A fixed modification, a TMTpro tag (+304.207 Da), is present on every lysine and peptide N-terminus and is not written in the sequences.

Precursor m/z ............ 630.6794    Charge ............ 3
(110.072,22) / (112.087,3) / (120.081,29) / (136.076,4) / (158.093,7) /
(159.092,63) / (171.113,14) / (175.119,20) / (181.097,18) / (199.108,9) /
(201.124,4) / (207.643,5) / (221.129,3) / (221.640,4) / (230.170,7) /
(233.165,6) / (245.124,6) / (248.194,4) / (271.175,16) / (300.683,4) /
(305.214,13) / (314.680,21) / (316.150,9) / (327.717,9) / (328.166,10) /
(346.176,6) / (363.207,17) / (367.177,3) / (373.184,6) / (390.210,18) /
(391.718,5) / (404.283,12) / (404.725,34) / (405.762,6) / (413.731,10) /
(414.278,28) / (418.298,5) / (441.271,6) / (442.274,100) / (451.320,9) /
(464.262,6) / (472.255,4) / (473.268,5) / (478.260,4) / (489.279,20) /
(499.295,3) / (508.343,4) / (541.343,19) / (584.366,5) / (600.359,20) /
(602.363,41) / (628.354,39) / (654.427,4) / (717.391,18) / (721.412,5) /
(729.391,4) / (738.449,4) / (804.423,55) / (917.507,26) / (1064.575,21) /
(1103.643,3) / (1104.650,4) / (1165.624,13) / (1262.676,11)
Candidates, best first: {"HWPTFISDIVGASR": "confident, 99%"}
Molecular formula: C81[13C]7H133N21[15N]2O23
Theoretical neutral mass: 1889.0120 Da
Precursor error: +2.3 ppm
From protein: Exportin-1 (Xpo1, Q6P5F9)
Taxon: Mus musculus
Observed mass: 1889.016 Da
Fragment matches:
imm. H: 110.072
imm. R-NH3: 112.087
imm. F: 120.081
y1-NH3: 158.093
imm. W: 159.092
int(PT-CO): 171.113
y1: 175.119
int(PT-H2O): 181.097
int(PT): 199.108
int(IS): 201.124
b1(2+): 221.640
y2-NH3: 245.124
tag ion: 305.214
b2(2+): 314.680
int(ISD): 316.150
int(PTF-H2O): 328.166
int(PTF): 346.176
b3(2+): 363.207
y4-NH3: 373.184
y4: 390.210
b4-H2O(2+): 404.725
b4(2+): 413.731
a1: 414.278
b1: 442.274
y5-NH3: 472.255
b5-H2O(2+): 478.260
y5: 489.279
a2: 600.359
y6: 602.363
b2: 628.354
y7: 717.391
y8: 804.423
y9: 917.507
y10: 1064.575
y11: 1165.624
y12: 1262.676

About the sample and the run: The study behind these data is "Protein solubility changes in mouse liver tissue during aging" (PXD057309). Origin (species): Mus musculus. Digested with trypsin. Spectra from Orbitrap Exploris 480, fragmentation method HCD.